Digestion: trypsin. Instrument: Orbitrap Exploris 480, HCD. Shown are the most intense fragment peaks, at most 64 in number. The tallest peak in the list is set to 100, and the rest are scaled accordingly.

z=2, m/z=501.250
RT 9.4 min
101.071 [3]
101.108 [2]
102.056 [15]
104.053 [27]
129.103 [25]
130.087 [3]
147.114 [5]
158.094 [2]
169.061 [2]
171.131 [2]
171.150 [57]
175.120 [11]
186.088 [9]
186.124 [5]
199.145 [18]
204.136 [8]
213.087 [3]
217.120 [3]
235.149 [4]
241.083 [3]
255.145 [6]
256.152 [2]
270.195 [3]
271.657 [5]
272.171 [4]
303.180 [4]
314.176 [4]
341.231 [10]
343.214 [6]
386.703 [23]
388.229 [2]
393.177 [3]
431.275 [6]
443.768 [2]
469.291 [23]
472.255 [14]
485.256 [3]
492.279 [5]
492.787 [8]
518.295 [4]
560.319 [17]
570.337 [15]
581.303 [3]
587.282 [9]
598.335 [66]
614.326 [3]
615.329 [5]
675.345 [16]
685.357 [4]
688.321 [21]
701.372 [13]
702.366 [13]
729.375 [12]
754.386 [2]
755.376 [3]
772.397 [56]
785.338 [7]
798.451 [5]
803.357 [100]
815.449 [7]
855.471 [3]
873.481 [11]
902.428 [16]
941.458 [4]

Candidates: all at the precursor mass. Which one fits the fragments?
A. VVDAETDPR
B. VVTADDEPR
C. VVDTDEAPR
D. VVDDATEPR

C, sequence VVDTDEAPR. Compare the matched b and y ions: 7 for A, 5 for B, 10 for C and 7 for D.

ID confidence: near certain
Annotation:
ion	m/z
y7	803.357
a2	171.150
y6	688.321
b2	199.145
y8	902.428
imm(E)	102.056
y4	472.255
y1	175.120
y5	587.282
y7-H2O	785.338
y3	343.214
y2-NH3	255.145
y2	272.171
b3	314.176
y7-H2O^2	393.177
y1-NH3	158.094
Apparently also in the isolation window: KGQGIGSGLGK [z=2] - y1 147.114, b2 186.124, y2 204.136, y6 518.295, b9 798.451, b10 855.471, y10 873.481